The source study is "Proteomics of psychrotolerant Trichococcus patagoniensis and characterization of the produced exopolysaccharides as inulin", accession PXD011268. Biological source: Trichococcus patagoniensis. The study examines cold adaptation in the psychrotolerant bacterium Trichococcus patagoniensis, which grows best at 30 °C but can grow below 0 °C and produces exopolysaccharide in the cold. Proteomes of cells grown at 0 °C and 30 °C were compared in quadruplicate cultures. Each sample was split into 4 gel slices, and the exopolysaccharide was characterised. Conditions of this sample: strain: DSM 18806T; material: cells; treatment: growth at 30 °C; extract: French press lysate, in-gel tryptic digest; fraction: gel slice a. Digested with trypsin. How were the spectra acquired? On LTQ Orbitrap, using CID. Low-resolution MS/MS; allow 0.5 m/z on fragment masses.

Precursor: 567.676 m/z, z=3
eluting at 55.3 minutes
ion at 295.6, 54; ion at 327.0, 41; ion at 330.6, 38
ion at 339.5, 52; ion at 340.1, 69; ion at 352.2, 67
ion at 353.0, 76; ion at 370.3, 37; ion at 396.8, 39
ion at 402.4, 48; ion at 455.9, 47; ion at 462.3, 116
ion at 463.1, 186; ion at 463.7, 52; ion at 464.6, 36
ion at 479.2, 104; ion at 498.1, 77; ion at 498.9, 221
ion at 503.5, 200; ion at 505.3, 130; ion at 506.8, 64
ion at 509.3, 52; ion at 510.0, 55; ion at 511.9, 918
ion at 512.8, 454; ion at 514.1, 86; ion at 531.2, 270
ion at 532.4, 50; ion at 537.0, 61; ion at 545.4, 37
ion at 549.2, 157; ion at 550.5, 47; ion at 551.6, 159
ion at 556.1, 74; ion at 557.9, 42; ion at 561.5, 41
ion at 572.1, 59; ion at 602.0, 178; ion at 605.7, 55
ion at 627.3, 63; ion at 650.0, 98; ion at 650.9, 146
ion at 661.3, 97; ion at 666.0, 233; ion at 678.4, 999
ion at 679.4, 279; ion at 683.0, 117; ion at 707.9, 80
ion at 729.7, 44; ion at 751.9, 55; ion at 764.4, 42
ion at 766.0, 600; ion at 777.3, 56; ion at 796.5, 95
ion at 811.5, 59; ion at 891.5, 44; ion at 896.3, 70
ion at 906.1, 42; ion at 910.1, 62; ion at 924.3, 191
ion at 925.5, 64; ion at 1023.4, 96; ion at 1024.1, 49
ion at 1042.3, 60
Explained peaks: 353.0 b4-18, 463.1 b9^2+, 498.9 b5, 503.5 b10-17^2+ or b10-18^2+, 511.9 b10^2+, 514.1 y4-17, 531.2 y4, 602.0 y10^2+, 650.0 b12^2+, 666.0 y11^2+ or b7-17, 678.4 y5, 679.4 y5 isotope, 683.0 b7, 707.9 b13^2+, 766.0 y13^2+, 777.3 y6, 924.3 b9, 1023.4 b10
Peptide call: GLSLQAIKLVFENLR, secure, 99%
Modified residues: none; Bonds covered: 8 of 14; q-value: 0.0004; Protein match: Aldehyde-alcohol dehydrogenase (C8U37_1337, A0A2T5I843); Protein positions: 681-695; Precursor neutral mass: 1700.006 Da; Stretches of unproven order: G1-L2, S3-Q5, A6-I7, K8-L9, L14-R15